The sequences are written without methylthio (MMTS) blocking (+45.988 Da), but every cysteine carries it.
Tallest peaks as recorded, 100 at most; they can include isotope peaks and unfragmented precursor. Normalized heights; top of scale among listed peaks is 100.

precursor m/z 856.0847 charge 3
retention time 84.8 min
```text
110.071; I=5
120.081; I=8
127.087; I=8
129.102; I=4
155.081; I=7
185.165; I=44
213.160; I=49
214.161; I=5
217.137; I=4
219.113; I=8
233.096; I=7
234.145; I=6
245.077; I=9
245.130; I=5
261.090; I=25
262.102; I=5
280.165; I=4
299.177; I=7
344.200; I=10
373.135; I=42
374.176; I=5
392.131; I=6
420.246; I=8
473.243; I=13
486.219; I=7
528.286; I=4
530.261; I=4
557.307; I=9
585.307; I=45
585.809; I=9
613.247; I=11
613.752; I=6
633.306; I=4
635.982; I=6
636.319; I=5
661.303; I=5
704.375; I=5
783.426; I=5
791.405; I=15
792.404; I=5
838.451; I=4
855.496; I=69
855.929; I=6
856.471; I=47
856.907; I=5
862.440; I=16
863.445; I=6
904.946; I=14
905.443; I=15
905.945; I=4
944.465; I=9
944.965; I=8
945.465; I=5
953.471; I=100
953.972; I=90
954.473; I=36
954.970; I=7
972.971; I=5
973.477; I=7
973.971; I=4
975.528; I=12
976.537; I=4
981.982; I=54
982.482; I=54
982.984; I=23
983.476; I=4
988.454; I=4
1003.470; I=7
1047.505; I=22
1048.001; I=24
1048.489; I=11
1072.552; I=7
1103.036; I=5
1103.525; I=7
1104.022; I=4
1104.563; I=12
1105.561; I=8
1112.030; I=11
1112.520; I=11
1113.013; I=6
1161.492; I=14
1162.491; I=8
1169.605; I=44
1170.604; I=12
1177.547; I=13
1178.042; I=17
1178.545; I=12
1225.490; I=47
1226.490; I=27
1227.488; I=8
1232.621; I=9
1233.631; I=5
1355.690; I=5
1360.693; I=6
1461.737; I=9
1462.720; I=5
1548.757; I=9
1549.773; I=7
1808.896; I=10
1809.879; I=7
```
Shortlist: {"VLMEMGPPYSTQQELASFHSVSK": "near certain, 99%"}
Monoisotopic mass: 2565.2243 Da; Error: +3.1 ppm; Backbone bonds with an ion: 18 of 22; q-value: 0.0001; From protein: Alanine aminotransferase 1 (Gpt, P25409); Location: 292-314; Observed mass: 2565.232 Da
Identified fragments: 953.471 is y17++, 953.972 is y17++ isotope, 981.982 is y18++, 982.482 is y18++ isotope, 213.160 is b2, 185.165 is a2, 954.473 is y17++ 2nd isotope, 261.090 is int ME, 1048.001 is y19++ isotope, 982.984 is y18++ 2nd isotope, 1047.505 is y19++, 1178.042 is y21++ isotope, 862.440 is y8, 905.443 is y16++ isotope, 791.405 is y7, 904.946 is y16++, 473.243 is b4, 1177.547 is y21++, 1178.545 is y21++ 2nd isotope, 975.528 is y9, 1104.563 is y10, 1112.030 is y20++, 344.200 is b3, 1808.896 is y16, 1548.757 is y14, 557.307 is y5, 944.465 is y17-H2O++, 1232.621 is y11, 1461.737 is y13, 420.246 is y4, 944.965 is y17-H2O++ isotope, 120.081 is imm F, 1105.561 is y10 isotope, 127.087 is int GP-CO, 233.096 is int ME-CO, 155.081 is int GP, 973.477 is y18-NH3++, 954.970 is y17++ 3rd isotope, 1549.773 is y14 isotope, 1103.525 is y20-NH3++, 234.145 is y2, 863.445 is y8 isotope, 392.131 is int MEM, 1360.693 is y12, 704.375 is y6, 792.404 is y7 isotope, 245.130 is int LM, 945.465 is y17-H2O++ 2nd isotope, 110.071 is imm H, 1233.631 is y11 isotope, 374.176 is int LME, 972.971 is y18-H2O++, 214.161 is b2 isotope, 661.303 is b6, 129.102 is y1-H2O, 976.537 is y9 isotope, 217.137 is int LM-CO, 1104.022 is y20-NH3++ isotope, 973.971 is y18-NH3++ isotope, 905.945 is y16++ 2nd isotope, 633.306 is a6

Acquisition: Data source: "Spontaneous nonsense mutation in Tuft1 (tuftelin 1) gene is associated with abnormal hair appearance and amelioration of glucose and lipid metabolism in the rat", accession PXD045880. The analysed material came from Rattus norvegicus. Recorded for this sample: strain: BXH6 recombinant inbred; material: liver; genotype: wild type. Proteins were digested with trypsin. Fragmentation: HCD; instrument: Orbitrap Exploris 480.